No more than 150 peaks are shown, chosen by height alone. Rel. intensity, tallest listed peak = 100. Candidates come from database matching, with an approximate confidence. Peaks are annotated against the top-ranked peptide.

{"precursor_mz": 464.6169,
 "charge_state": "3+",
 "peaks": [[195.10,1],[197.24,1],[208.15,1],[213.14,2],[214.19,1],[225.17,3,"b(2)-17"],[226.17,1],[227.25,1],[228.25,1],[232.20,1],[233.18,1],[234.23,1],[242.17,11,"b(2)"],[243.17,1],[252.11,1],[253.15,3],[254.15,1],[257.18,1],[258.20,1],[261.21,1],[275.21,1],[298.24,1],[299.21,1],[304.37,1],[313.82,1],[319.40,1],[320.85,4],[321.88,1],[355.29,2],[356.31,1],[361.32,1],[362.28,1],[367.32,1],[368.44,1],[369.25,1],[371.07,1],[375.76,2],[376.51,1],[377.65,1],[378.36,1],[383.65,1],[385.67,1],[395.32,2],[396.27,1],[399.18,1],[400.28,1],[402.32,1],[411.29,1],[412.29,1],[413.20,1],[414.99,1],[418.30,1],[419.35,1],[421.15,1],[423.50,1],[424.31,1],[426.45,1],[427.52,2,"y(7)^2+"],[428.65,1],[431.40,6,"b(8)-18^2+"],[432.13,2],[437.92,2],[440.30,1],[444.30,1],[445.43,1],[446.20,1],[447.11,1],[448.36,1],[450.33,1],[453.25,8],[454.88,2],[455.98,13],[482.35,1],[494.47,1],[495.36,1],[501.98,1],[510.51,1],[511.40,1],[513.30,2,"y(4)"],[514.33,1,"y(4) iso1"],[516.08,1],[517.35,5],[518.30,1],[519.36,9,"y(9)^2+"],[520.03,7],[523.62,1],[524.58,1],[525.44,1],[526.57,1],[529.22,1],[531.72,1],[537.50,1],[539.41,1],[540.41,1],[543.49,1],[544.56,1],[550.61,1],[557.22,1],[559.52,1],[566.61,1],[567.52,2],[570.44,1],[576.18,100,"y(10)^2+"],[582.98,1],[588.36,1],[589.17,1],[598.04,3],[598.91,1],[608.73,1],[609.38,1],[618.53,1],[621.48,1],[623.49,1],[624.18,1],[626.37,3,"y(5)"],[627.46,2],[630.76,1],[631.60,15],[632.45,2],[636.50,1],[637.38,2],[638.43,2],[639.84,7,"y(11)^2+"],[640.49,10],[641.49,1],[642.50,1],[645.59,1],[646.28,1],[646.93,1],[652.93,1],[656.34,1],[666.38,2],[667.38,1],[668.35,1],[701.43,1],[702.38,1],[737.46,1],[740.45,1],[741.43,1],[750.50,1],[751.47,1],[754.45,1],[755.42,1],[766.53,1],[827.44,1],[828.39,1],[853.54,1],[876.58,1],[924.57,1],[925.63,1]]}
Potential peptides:
- LQILAVQITHQK, probability 0.99
PTMs: none; Intensity explained: 46%; Backbone bonds with an ion: 6 of 11; Neutral mass: 1390.829 Da

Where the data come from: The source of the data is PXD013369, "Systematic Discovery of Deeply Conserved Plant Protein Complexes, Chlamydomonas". Origin (species): Chlamydomonas reinhardtii. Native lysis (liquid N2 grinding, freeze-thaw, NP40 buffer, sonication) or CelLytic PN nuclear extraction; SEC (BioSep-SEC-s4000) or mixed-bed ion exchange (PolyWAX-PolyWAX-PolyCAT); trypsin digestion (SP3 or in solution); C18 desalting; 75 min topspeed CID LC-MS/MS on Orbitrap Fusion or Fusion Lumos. Conditions of this sample: run type: fraction series; strain: UTEX 2337 (cell wall-less); material: whole cells; extract: nuclear extract (CelLytic PN kit); method: size exclusion fractionation (BioSep-SEC-s4000), Orbitrap Fusion; fraction: 27. The enzyme used for digestion was trypsin. Expect fragment mass errors of up to 0.5 m/z.